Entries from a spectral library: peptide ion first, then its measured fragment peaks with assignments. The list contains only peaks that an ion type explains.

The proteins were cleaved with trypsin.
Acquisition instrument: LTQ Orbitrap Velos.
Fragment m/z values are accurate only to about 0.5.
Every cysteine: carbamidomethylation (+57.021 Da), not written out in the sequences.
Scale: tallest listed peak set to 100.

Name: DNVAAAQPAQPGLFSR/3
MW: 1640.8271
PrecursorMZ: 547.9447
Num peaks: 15
329.1 17 b3
400.2 18 b4
419.8 33 b9²⁺
486.9 88 y9²⁺
525.3 65 b6-NH3
526.4 28 b6-NH3 M+1
586.5 28 y11²⁺
622.0 22 y12²⁺
657.5 55 y13²⁺
670.3 35 b7
676.4 100 y6
677.4 43 y6 M+1
734.5 34 b15²⁺
767.3 20 b8
804.4 24 y7
ID confidence: 99%

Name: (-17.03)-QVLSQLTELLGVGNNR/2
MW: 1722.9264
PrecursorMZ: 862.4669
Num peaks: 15
460.3 100 y4
461.3 13 y4 M+1
559.4 16 y5
616.3 82 y6
617.4 11 y6 M+1
652.4 15 b6
729.5 19 y7
757.5 11 y14²⁺
842.6 25 y8
971.6 12 y9
995.6 31 b9
996.6 10 b9 M+1
1072.6 12 y10
1108.6 62 b10
1109.6 20 b10 M+1
ID confidence: 99%

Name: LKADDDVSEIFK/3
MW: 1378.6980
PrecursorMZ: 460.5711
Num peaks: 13
294.3 16 y2
312.3 19 y5²⁺
329.8 16 b6²⁺
370.3 12 b7-H2O²⁺
379.3 43 b7²⁺
536.3 16 y4
617.6 6 b11²⁺
623.4 100 y5
624.4 26 y5 M+1
658.4 39 b6
659.3 9 b6 M+1
722.5 6 y6
757.4 13 b7
ID confidence: 99%

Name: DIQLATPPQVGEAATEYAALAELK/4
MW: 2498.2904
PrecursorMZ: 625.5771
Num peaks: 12
371.2 37 y3-H2O
389.2 38 y3
460.3 48 y4
541.3 100 b5
573.4 32 y5
642.4 64 b6
643.4 33 b6 M+1
644.4 57 y6
715.5 43 y7
718.8 35 y14²⁺
768.5 34 y15²⁺
893.3 75 b17²⁺
ID confidence: 99%

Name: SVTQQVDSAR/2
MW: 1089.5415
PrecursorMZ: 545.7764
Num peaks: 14
288.1 6 b3
333.1 10 y3
398.2 5 b4-H2O
399.2 7 b4-NH3
416.2 7 b4
430.2 6 y4-H2O
448.2 13 y4
452.8 44 y8²⁺
526.2 98 b5-H2O
527.2 100 b5-NH3
536.5 46 precursor-H2O²⁺
675.3 14 y6
803.3 6 y7
904.4 12 y8
ID confidence: 99%